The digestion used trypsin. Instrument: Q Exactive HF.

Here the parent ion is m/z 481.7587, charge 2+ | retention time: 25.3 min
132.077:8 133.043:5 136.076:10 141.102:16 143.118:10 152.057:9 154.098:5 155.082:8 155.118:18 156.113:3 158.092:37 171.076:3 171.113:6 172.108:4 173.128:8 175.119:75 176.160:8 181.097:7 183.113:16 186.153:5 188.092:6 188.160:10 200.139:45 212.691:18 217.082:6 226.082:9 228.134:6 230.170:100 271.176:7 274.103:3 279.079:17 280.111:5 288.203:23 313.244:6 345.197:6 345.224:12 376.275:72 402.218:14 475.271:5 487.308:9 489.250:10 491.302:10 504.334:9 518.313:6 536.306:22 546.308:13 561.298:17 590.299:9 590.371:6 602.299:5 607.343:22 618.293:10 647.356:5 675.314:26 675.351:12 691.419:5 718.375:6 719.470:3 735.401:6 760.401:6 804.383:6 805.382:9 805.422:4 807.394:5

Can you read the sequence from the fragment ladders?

Charge 2+ and m/z 481.7587 put the neutral mass of the precursor at 961.503 Da.

The y ions, taken from the C-terminus, build up from water plus a proton (19.018):
y1 175.119: +156.101 = R
y2 288.203: +113.084 = L/I
y3 345.224: +57.021 = G
y5 561.298: +216.074 = maybe D + T, or E + S; order not shown
MH+ - last y ion: 401.21 = maybe D + G, after taking off the terminal +229.16; order not shown

Series: b; read from: N-terminus; start: a proton (1.007):
b2 402.218: +401.211 = maybe D + G, after taking off the terminal +229.16; order not shown
b3 489.250: +87.032 = S
b4 618.293: +129.043 = E
b5 675.314: +57.021 = G
Beyond the last b ion, up to the whole peptide (MH+, less water): 269.19 = maybe L/I + R; order not shown

Result: <401.211>SEGLR, incomplete where a mass is shown. L = Leu or Ile.

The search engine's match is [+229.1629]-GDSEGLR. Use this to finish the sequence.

The gap of 401.211 is [+229.1629]-GD, calculated 401.211.
Total: 961.503 Da calculated, 961.503 Da from the precursor.

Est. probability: 99%
Fragment matches:
158.092,y1-NH3
175.119,y1
230.170,tag ion
271.176,y2-NH3
274.103,int. SEG
288.203,y2
345.224,y3
402.218,b2
489.250,b3
561.298,y5
590.299,a4
618.293,b4
675.314,b5